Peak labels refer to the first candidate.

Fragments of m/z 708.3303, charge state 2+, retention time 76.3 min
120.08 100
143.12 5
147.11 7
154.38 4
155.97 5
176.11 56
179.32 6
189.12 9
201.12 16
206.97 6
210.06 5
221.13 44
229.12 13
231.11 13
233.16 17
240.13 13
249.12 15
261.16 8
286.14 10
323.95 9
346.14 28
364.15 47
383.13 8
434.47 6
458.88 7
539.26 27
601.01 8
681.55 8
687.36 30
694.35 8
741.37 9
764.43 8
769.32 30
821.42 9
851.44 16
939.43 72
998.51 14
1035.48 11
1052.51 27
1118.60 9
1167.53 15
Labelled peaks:
| m/z | ion |
|---|---|
| 120.08 | Imm-F |
| 147.11 | y1 |
| 201.12 | internal DL-CO |
| 221.13 | a2 |
| 229.12 | internal DL |
| 231.11 | b2-H2O |
| 249.12 | b2 |
| 286.14 | internal DLG |
| 346.14 | b3-H2O |
| 364.15 | b3 |
| 539.26 | y4 |
| 769.32 | y6 |
| 939.43 | y8 |
| 1035.48 | y9-NH3 |
| 1052.51 | y9 |
| 1167.53 | y10 |
Matches:
1. FTDLGIDDNFMK (secure)
Mods: none
Formula: C63H94N14O21S
Monoisotopic mass: 1414.6439 Da
Mass error: +1.5 ppm
Explained intensity: 63%
Observed mass: 1414.646 Da
Order taken from the database: F1-T2, G5-I6, N9-M11

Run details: The sample material stems from Candidatus Thiodictyon syntrophicum str. Cad16. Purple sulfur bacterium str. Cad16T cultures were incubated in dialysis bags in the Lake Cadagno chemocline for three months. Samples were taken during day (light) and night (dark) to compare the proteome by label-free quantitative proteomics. Sample details: strain: Cad16T; genome: GCA_002813775.1; material: cells from in situ dialysis bag culture; medium: autotrophic Pfennig's medium II; setting: Lake Cadagno chemocline, in situ. Peptides were generated by digestion with trypsin. The spectra come from Q Exactive, and fragmentation was by HCD.